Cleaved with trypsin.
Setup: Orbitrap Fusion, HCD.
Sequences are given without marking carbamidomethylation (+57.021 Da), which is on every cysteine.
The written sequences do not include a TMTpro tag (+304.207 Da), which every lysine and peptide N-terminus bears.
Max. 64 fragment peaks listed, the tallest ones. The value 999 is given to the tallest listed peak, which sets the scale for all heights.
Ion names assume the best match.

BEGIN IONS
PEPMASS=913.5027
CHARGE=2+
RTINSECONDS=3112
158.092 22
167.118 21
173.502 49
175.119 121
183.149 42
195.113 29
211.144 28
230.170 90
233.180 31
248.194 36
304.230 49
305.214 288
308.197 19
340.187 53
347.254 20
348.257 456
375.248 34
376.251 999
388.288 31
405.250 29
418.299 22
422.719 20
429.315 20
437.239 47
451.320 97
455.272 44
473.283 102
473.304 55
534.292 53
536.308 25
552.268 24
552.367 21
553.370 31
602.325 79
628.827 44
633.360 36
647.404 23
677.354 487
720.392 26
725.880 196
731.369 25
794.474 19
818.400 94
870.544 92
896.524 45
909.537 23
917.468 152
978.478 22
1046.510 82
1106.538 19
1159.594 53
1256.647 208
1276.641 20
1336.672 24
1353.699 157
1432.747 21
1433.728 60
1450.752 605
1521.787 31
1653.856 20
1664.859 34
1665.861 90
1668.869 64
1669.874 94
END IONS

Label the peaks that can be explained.
175.119 is y1; 473.283 is y4; 602.325 is y5; 731.369 is y6; 818.400 is y7; 917.468 is y8; 1046.510 is y9; 1159.594 is y10; 1256.647 is y11; 628.827 is y11++; 677.354 is y12++; 1450.752 is y13; 725.880 is y13++; 376.251 is b1; 473.304 is b2; 909.537 is b6; 158.092 is y1-NH3; 455.272 is y4-H2O; 1336.672 is y12-NH3; 1432.747 is y13-H2O; 1433.728 is y13-NH3; 348.257 is a1; 167.118 is int. PP-CO; 183.149 is int. PL-CO; 195.113 is int. PP; 211.144 is int. PL; 308.197 is int. PPL; 340.187 is int. PLE; 405.250 is int. PPPL; 437.239 is int. PPLE; 534.292 is int. PPPLE; 536.308 is int. PPLEV; 633.360 is int. PPPLEV; 305.214 is tag ion

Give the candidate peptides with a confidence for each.
APPPLEVSEEQVAR 0.99

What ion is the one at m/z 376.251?
Ion b1 is the peak at m/z 376.251: the first residue (A), charge 1+.

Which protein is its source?
Ubiquitin-associated domain-containing protein 2 (Ubac2, F7FKE7), residues 312 to 325.